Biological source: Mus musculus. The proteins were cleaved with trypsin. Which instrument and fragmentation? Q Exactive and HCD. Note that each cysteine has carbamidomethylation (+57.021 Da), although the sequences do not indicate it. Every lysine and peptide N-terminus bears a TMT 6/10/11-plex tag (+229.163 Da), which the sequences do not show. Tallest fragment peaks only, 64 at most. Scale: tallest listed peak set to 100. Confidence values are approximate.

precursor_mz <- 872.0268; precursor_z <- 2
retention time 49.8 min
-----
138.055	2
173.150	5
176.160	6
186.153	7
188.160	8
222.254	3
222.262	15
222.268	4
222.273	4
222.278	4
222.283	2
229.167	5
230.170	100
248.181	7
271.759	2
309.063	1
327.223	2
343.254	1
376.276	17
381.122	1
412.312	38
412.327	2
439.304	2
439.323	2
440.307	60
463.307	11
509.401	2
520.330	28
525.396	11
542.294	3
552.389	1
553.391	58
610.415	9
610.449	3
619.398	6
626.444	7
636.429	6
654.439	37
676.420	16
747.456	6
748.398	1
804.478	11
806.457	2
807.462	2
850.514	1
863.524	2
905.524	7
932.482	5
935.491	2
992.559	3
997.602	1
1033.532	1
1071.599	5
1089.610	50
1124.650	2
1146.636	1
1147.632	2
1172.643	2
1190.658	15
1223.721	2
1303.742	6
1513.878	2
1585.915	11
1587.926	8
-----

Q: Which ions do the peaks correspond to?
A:
ion	m/z
y1	376.276
y2	463.307
y3	520.330
y4	619.398
y5	676.420
y6	747.456
y7	804.478
y8	905.524
y9	992.559
y10	1089.610
y11	1190.658
y12	1303.742
b1	327.223
b2	440.307
b3	553.391
b4	654.439
b10	1124.650
b11	1223.721
y10-H2O	1071.599
y11-H2O	1172.643
b4-H2O	636.429
a2	412.312
a3	525.396
a4	626.444
tag ion	230.170

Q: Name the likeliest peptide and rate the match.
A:
* PILTPSTGAGVGSK [0.99]

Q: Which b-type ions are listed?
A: b1, b2, b3, b4, b10 and b11.

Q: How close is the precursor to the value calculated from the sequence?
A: A theoretical m/z of 872.0245 puts the error at +2.7 ppm.

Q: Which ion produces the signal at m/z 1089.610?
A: The m/z 1089.610 peak is y10, meaning the last 10 residues (PSTGAGVGSK), charge 1+.

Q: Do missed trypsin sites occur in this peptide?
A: None were missed.